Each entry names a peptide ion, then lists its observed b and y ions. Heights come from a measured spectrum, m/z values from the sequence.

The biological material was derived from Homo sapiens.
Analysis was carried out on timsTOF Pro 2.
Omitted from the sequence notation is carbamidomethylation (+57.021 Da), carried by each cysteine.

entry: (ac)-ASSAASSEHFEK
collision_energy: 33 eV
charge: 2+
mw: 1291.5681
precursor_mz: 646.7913
ions:
  - [934.427, 100, "y8"]
  - [1005.464, 50, "y9"]
  - [863.389, 48, "y7"]
  - [776.357, 34, "y6"]
  - [560.283, 28, "y4"]
  - [359.156, 27, "b4"]
  - [870.359, 24, "b9"]
  - [423.224, 21, "y3"]
  - [1017.427, 21, "b10"]
  - [1179.528, 21, "y11"]
  - [288.119, 20, "b3"]
  - [430.193, 20, "b5"]
  - [1146.470, 17, "b11"]
  - [517.225, 16, "b6"]
  - [689.325, 12, "y5"]
  - [1092.496, 11, "y10"]

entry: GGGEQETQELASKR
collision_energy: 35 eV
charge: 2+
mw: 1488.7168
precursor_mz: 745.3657
ions:
  - [558.215, 100, "b6"]
  - [574.367, 87, "y5"]
  - [429.173, 85, "b5"]
  - [1187.517, 79, "b12"]
  - [932.516, 76, "y8"]
  - [1189.617, 75, "y10"]
  - [461.283, 66, "y4"]
  - [1029.448, 65, "b10"]
  - [916.364, 53, "b9"]
  - [703.410, 41, "y6"]
  - [1100.485, 38, "b11"]
  - [1061.559, 31, "y9"]
  - [831.468, 16, "y7"]

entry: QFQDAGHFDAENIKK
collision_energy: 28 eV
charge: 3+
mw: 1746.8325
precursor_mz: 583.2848
ions:
  - [672.831, 100, "y12++"]
  - [615.317, 62, "y11++"]
  - [579.799, 51, "y10++"]
  - [736.860, 49, "y13++"]
  - [810.394, 38, "y14++"]
  - [964.510, 25, "y8"]
  - [502.335, 21, "y4"]
  - [276.134, 20, "b2"]
  - [801.371, 19, "b14++"]
  - [466.206, 19, "b8++"]
  - [817.441, 18, "y7"]
  - [702.414, 17, "y6"]
  - [275.208, 14, "y2"]
  - [392.672, 13, "b7++"]
  - [623.760, 13, "b11++"]
  - [351.711, 12, "y6++"]
  - [680.781, 11, "b12++"]
  - [590.257, 11, "b5"]
  - [482.759, 10, "y8++"]
  - [388.292, 9, "y3"]
  - [1229.627, 9, "y11"]
  - [551.288, 8, "y9++"]
  - [404.193, 8, "b3"]
  - [631.377, 5, "y5"]
  - [519.220, 5, "b4"]
  - [784.337, 4, "b7"]
  - [1246.512, 4, "b11"]
  - [1360.555, 2, "b12"]
  - [1101.569, 2, "y9"]

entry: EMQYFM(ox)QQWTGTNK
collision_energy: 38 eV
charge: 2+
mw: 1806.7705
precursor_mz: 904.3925
ions:
  - [706.352, 100, "y6"]
  - [419.225, 74, "y4"]
  - [389.149, 69, "b3"]
  - [834.410, 48, "y7"]
  - [552.212, 35, "b4"]
  - [1109.504, 35, "y9"]
  - [362.203, 35, "y3"]
  - [1256.573, 35, "y10"]
  - [846.316, 28, "b6"]
  - [1102.433, 24, "b8"]
  - [699.281, 24, "b5"]
  - [520.273, 24, "y5"]
  - [1419.636, 21, "y11"]
  - [1547.695, 21, "y12"]
  - [261.090, 20, "b2"]
  - [962.469, 17, "y8"]
  - [1389.560, 17, "b10"]
  - [974.375, 16, "b7"]
  - [1288.513, 11, "b9"]

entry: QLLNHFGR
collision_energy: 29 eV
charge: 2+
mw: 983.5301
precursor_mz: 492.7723
ions:
  - [379.209, 100, "y3"]
  - [630.311, 78, "y5"]
  - [232.140, 72, "y2"]
  - [516.268, 64, "y4"]
  - [606.336, 61, "b5"]
  - [743.395, 44, "y6"]
  - [856.479, 31, "y7"]
  - [810.426, 28, "b7"]
  - [753.404, 9, "b6"]

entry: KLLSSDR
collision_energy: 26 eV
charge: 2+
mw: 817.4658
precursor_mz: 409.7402
ions:
  - [690.378, 100, "y6"]
  - [577.294, 80, "y5"]
  - [464.210, 31, "y4"]
  - [644.361, 15, "b6"]
  - [377.178, 9, "y3"]
  - [242.186, 9, "b2"]
  - [355.270, 8, "b3"]
  - [442.302, 8, "b4"]
  - [290.146, 3, "y2"]

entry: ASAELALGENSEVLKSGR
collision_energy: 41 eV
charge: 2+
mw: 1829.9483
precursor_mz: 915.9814
ions:
  - [956.468, 100, "b10"]
  - [656.361, 85, "b7"]
  - [472.240, 75, "b5"]
  - [543.277, 61, "b6"]
  - [560.352, 57, "y5"]
  - [1175.601, 56, "y11"]
  - [1288.686, 40, "y12"]

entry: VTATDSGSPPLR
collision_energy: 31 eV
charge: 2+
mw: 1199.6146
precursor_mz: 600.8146
ions:
  - [569.341, 100, "y5"]
  - [626.362, 78, "y6"]
  - [713.394, 58, "y7"]
  - [828.421, 57, "y8"]
  - [482.309, 52, "y4"]
  - [1000.506, 52, "y10"]
  - [929.469, 48, "y9"]
  - [1101.553, 39, "y11"]
  - [816.373, 24, "b9"]